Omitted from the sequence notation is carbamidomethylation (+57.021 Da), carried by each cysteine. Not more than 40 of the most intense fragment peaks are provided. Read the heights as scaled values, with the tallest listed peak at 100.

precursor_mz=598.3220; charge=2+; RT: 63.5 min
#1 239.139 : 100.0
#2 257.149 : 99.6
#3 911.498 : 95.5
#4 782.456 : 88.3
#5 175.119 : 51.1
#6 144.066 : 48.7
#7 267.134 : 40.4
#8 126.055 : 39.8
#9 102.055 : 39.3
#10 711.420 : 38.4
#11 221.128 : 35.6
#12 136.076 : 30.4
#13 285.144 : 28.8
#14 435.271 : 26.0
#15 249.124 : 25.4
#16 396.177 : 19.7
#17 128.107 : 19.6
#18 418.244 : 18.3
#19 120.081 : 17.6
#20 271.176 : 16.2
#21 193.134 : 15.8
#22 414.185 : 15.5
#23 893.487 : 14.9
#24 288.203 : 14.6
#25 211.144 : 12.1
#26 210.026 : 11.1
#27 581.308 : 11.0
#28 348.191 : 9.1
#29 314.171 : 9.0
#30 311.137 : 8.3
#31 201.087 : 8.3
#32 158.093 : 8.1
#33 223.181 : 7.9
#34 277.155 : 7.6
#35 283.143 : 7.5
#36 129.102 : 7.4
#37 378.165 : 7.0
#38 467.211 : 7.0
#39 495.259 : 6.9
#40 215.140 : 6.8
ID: [Acetyl]-ELEALYFLR
ID confidence: 99%
Modifications: acetylation on the N-terminus
Molecular formula: C57H86N12O16
Calculated mass: 1194.6285 Da
Backbone bonds with an ion: 6 of 8
Neutral mass: 1194.629 Da
Ions assigned: 175.12 -> y1 +R | 288.20 -> y2 +L | 435.27 -> y3 +F | 711.42 -> y5 +LY | 782.46 -> y6 +A | 911.50 -> y7 +E | 285.14 -> b2 +[Acetyl]-EL | 414.19 -> b3 +E | 158.09 -> y1-NH3 | 271.18 -> y2-NH3 | 418.24 -> y3-NH3 | 581.31 -> y4-NH3 | 893.49 -> y7-H2O | 267.13 -> b2-H2O | 396.18 -> b3-H2O | 467.21 -> b4-H2O | 144.07 -> a1 | 257.15 -> a2 | 201.09 -> internal EA | 277.16 -> internal LY | 283.14 -> internal YF-CO | 311.14 -> internal YF | 314.17 -> internal LEA | 348.19 -> internal ALY | 495.26 -> internal ALYF | 102.06 -> immonium E | 120.08 -> immonium F | 136.08 -> immonium Y

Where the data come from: Organism: Homo sapiens. Experimental condition: material: ejaculated spermatozoa. The proteins underwent trypsin digestion. The fragmentation method was HCD.